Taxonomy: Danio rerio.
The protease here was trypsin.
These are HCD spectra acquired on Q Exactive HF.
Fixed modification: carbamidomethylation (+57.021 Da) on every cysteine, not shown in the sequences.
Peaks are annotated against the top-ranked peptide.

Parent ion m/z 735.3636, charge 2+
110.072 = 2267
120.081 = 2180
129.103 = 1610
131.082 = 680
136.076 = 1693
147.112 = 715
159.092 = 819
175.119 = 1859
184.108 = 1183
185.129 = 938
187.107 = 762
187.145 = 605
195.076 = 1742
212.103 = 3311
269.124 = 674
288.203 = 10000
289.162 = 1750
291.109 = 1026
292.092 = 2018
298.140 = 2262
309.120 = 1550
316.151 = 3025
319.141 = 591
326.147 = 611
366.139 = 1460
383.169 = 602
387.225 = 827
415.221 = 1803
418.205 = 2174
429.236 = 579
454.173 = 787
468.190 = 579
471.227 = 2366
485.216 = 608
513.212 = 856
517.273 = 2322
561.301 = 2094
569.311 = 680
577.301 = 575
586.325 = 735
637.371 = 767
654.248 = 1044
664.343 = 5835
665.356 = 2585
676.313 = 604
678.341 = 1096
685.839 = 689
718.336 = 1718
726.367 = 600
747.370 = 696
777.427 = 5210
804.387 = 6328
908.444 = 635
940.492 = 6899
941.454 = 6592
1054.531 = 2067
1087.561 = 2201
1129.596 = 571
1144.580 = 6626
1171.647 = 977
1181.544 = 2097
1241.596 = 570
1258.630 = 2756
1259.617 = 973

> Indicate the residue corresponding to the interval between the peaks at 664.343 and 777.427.
gap=113.084; residue=leucine or isoleucine (L/I); residue mass=113.084

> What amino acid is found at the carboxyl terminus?
The residue is arginine (R).

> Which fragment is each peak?
175.119 → y1 +R
289.162 → y3 +GG
418.205 → y4 +E
517.273 → y5 +V
664.343 → y6 +F
777.427 → y7 +L
940.492 → y8 +Y
1087.561 → y9 +F
1144.580 → y10 +G
1258.630 → y11 +N
678.341 → y12²⁺ +P
212.103 → b2 +NP
326.147 → b3 +N
383.169 → b4 +G
1241.596 → y11-NH3
195.076 → b2-NH3
309.120 → b3-NH3
366.139 → b4-NH3
513.212 → b5-NH3
184.108 → a2
269.124 → PNG internal
319.141 → NGF internal
120.081 → immonium F
136.076 → immonium Y

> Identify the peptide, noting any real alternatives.
NPNGFYLFVEGGR
Probability correct: 99%

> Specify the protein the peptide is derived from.
alkaline phosphatase (alpi.2, Q4QRJ9), residues 321 to 333.